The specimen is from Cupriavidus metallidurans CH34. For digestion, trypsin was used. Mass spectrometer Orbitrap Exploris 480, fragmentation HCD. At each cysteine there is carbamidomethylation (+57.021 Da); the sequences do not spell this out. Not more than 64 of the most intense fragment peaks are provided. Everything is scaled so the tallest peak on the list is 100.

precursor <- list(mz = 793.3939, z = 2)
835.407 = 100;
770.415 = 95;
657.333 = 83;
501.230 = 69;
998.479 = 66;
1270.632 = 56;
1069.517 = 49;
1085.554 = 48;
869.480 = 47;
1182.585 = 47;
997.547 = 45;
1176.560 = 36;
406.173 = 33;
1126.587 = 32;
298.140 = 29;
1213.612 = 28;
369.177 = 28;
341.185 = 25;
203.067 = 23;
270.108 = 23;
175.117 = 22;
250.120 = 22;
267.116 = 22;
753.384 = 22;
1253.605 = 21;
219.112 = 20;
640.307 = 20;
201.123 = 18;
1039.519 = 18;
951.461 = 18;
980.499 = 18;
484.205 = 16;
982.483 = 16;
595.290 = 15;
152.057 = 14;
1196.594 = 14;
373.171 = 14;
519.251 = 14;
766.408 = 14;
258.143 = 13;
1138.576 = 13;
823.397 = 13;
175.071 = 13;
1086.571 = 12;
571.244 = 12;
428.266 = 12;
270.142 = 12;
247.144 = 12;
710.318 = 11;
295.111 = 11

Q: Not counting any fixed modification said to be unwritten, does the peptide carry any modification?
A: Nope.

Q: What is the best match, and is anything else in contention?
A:
#1 DSLGSEQVIRPGDVN (99%)

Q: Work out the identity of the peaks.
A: 175.071: a2, 201.123: internal-SL, 203.067: b2, 258.143: internal-SLG, 270.108: internal-PGD, 298.140: b3-18, 369.177: internal-PGDV, 373.171: b4, 484.205: y5-17, 501.230: y5, 571.244: b6-18, 640.307: y6-17, 657.333: y6, 753.384: y7-17, 770.415: y7, 869.480: y8, 980.499: y9-17, 997.547: y9, 1085.554: b10, 1126.587: y10, 1196.594: y11-17, 1213.612: y11, 1253.605: y12-17, 1270.632: y12

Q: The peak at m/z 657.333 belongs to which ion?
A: Identity of m/z 657.333: y6 - the last 6 residues (RPGDVN), charge 1+.

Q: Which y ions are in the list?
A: y5, y6, y7, y8, y9, y10, y11 and y12.

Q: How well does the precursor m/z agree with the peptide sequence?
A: From the calculated m/z, 793.3945, an error of -0.7 ppm follows.